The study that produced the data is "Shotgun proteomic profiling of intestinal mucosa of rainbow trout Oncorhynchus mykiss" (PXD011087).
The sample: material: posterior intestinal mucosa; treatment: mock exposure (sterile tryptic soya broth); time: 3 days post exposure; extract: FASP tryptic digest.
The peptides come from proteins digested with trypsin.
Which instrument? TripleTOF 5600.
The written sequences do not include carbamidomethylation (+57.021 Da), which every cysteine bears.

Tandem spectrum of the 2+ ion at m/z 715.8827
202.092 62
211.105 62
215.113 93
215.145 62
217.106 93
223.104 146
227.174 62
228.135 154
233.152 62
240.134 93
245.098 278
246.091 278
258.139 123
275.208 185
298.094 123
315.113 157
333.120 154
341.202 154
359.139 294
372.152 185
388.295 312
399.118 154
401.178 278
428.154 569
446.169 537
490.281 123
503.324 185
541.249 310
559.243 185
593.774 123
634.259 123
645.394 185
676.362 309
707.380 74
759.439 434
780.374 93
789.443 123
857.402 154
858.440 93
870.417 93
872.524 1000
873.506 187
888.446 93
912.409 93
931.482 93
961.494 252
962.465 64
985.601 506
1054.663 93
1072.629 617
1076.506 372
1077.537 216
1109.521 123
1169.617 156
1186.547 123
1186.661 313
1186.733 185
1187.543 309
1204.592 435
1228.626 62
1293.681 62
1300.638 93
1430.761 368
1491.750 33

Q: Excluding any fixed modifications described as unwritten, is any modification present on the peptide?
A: Yes. To be listed: acetylation on the N-terminus.

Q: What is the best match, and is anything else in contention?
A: [+42.0106]-AMNSILNAADIKK (99%)

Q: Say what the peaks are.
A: 275.208 = y2+, 388.295 = y3+, 503.324 = y4+, 645.394 = y6+, 759.439 = y7+, 872.524 = y8+, 985.601 = y9+, 1072.629 = y10+, 1186.661 = y11+, 245.098 = b2+, 359.139 = b3+, 446.169 = b4+, 857.402 = b8+, 428.154 = b4-H2O+, 541.249 = b5-H2O+, 707.380 = parent-NH3++, 1430.761 = parent+, 227.174 = IL internal, 228.135 = LN internal, 246.091 = MN internal, 315.113 = MNS-H2O internal, 333.120 = MNS internal, 372.152 = NAAD internal

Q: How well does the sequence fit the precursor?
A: Taking 715.8872 as the calculated m/z, the error equals -6.3 ppm.